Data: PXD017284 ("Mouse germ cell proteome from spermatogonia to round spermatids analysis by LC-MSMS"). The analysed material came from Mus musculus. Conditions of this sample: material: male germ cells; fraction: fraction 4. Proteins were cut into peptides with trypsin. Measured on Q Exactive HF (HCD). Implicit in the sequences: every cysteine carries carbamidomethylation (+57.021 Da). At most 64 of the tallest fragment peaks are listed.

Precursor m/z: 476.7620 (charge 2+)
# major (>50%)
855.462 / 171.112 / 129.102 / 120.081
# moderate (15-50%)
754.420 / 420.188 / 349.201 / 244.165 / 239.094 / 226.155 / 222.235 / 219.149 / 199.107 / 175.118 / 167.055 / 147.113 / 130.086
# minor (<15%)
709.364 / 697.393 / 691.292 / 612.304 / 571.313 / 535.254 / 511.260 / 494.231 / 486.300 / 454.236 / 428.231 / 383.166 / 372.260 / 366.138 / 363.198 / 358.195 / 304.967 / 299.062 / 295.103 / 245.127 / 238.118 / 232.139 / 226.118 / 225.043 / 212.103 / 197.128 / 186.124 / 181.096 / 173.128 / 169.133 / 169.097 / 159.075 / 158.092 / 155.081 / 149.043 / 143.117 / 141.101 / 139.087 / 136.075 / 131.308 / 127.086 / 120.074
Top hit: PTGPNNKPK
Confidence in the match: 99%
Molecular formula: C41H69N13O13; Explained intensity: 58%; Bond coverage: 7 of 8; Cleavage: one end was not made by the enzyme; Residues the ladder does not order: P4-N5
Peak identities: internal GP-CO 127.086 | y1-H2O 129.102 | y1-NH3 130.086 | y1 147.113 | internal GP 155.081 | internal TG 159.075 | a2 171.112 | b2-H2O 181.096 | b2 199.107 | internal PN 212.103 | y2-H2O 226.155 | b3-H2O 238.118 | y2 244.165 | y6^2+ 349.201 | y3 372.260 | internal GPNN 383.166 | y8^2+ 428.231 | internal PNNK 454.236 | y4 486.300 | y6 697.393 | b7 709.364 | y7 754.420 | y8 855.462